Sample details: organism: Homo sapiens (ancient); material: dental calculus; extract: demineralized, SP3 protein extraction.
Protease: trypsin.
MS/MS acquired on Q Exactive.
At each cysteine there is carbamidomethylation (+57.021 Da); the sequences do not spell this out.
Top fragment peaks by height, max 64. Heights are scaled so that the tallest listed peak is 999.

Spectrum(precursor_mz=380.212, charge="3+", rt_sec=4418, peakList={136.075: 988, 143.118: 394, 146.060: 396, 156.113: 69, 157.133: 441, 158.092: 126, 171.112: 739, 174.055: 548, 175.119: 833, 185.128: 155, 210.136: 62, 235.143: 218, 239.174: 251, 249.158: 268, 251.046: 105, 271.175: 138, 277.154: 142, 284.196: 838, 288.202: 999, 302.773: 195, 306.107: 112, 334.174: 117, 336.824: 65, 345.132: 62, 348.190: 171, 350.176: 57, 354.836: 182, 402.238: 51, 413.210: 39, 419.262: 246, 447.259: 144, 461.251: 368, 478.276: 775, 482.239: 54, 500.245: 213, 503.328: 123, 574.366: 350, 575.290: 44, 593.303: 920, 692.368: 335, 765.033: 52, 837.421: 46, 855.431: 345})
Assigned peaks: {"y1+ +R": 175.12, "y2+ +I": 288.20, "y3+ +W(+3.99)": 478.28, "y4+ +D": 593.30, "y5+ +V": 692.37, "y6+ +Y": 855.43, "b2+ +VA": 171.11, "b3+ +L": 284.20, "b4+ +Y": 447.26, "y1-NH3+": 158.09, "y2-NH3+": 271.18, "y3-NH3+": 461.25, "y4-H2O+": 575.29, "y6-H2O+": 837.42, "a2+": 143.12, "a4+": 419.26, "internal-AL-CO": 157.13, "internal-AL": 185.13, "internal-LY-CO": 249.16, "internal-LY": 277.15, "internal-DW(+3.99)": 306.11, "internal-ALY": 348.19, "immonium Y": 136.08}
Putative peptide: VALYVDW(+3.99)IR
Match probability: 90%
Runners-up: none
PTMs: oxidation to kynurenine on W7 | Molecular formula: C54H83N13O14 | Calculated monoisotopic mass: 1137.6182 Da | Intensity explained: 75% | Cleavages seen: 7 of 8 | Measured neutral mass: 1137.614 Da | Stretches of unproven order: V1-A2